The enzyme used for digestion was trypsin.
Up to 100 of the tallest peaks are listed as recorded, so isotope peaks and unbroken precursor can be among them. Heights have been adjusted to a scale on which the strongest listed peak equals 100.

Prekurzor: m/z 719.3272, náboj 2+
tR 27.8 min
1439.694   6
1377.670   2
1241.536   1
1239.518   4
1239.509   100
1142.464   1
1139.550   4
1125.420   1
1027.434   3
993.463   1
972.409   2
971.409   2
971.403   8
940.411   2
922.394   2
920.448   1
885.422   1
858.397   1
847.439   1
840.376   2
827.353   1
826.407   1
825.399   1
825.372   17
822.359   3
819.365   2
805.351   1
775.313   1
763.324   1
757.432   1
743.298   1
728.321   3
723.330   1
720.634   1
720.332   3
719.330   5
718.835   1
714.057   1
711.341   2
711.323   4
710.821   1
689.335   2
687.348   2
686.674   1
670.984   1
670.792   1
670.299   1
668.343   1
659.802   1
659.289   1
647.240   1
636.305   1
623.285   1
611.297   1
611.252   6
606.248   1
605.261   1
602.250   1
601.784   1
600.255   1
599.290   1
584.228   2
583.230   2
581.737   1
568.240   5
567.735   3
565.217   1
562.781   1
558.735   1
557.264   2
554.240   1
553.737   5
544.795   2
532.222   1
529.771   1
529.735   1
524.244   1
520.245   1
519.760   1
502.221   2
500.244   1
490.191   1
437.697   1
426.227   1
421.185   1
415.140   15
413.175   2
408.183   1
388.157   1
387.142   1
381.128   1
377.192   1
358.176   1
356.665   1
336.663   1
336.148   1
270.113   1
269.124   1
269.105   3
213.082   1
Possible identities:
  VVPDSDPAKEMYS: 0.90
Formula: C62H96N14O23S | Calculated mass: 1436.6493 Da | Intensity explained: 15% | Cleavages seen: 7 of 12 | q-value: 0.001 | Termini: one end was not made by the enzyme | Stretches of unproven order: A8-E10, M11-S13
What each peak is:
- y7, 825.372
- y11-H2O(2+), 611.252
- prec(2+), 719.330
- y11, 1239.518
- y6, 728.321
- y9, 1027.434
- y8-H2O, 922.394
- y8, 940.411
- prec-NH3(2+), 710.821
- y10-NH3, 1125.420
- b10(2+), 519.760
- y10, 1142.464